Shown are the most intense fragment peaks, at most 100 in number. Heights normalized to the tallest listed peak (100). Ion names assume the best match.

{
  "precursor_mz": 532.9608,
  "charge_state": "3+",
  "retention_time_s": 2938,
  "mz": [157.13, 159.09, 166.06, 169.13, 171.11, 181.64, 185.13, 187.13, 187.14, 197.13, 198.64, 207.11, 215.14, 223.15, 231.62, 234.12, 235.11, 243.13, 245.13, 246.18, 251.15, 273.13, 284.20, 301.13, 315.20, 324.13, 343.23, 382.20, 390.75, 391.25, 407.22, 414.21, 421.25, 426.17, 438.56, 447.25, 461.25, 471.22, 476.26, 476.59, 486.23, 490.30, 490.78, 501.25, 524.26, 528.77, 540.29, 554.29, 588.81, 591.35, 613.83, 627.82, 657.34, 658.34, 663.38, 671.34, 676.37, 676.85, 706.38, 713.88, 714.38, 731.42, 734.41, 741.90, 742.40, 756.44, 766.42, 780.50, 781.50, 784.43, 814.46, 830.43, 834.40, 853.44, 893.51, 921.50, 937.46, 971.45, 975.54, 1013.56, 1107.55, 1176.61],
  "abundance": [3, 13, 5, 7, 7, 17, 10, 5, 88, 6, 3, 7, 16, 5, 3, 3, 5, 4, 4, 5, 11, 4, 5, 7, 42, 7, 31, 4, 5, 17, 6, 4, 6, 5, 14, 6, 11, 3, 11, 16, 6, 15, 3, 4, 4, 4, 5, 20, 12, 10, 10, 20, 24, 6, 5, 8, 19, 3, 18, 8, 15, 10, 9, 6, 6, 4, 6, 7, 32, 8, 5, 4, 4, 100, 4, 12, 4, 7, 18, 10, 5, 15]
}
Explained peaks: {"y3": 343.23, "y10^2": 657.34, "b10^2": 627.82, "b9^2": 554.29, "y5": 676.37, "y11^3 M+1": 476.59, "y9": 1176.61, "y4": 490.30, "y10^3": 438.56, "imm. W": 159.09, "b8": 921.50, "y9^2": 588.81, "y11^3": 476.26, "b8^2": 461.25, "y8": 1013.56, "y11^2": 713.88, "b6": 671.34, "b7": 784.43, "b2": 171.11, "b7-H2O": 766.42, "y6^2": 407.22, "b4": 421.25, "b3": 284.20, "y2": 246.18, "int. LHY": 414.21, "int. SLHW": 524.26, "a7": 756.44}
Peptide: GILHYSLHWFPVK
ID confidence: near certain
Modified residues: none; Theoretical neutral mass: 1595.8613 Da; Matched intensity: 34%; Cleavages seen: 10 of 12; Protein match: Tricalbin-3 (TCB3, Q03640); Protein positions: 607-619; Protein's organism: Saccharomyces cerevisiae; Observed mass: 1595.861 Da; Order not fixed by the main ion series: G1-I2, V12-K13

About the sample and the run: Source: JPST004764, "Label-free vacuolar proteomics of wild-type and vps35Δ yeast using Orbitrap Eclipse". Organism: Saccharomyces cerevisiae. Sample details: strain: BY4741; material: isolated vacuoles; genotype: vps35 deletion; time: stationary phase. Digestion protease: trypsin. For these measurements the instrument was Orbitrap Eclipse and fragmentation was done by HCD.